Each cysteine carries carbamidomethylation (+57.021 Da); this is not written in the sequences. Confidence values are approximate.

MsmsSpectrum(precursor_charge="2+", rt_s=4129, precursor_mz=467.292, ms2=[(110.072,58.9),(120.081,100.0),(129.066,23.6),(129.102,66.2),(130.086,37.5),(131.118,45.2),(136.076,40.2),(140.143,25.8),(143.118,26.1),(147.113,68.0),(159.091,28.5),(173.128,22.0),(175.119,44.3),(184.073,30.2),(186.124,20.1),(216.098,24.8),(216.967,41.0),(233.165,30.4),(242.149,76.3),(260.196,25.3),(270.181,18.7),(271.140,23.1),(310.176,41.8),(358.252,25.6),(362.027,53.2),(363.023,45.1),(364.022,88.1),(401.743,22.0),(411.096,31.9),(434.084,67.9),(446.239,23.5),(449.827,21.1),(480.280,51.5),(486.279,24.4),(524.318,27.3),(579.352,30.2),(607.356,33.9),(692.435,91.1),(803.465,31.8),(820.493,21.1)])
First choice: IQLVGIYK
ID confidence: 99%
PTMs: none
Monoisotopic mass: 932.5695 Da
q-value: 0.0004
Taxon: Phaffia rhodozyma
Observed mass: 932.569 Da
Fragment annotation:
- 129.102: y1-18
- 130.086: y1-17
- 136.076: immonium Y
- 147.113: y1
- 242.149: b2
- 270.181: int(LVG)
- 310.176: y2
- 480.280: y4
- 579.352: y5
- 692.435: y6
- 803.465: y7-17
- 820.493: y7

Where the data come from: The sample was sourced from Phaffia rhodozyma. Conditions of this sample: strain: CBS 6938; genotype: wild type; material: cells; time: 12 h culture; extract: K-ε-GG ubiquitin remnant peptide enrichment. Digestion enzyme: trypsin. Instrument = Q Exactive HF-X; fragmentation = HCD.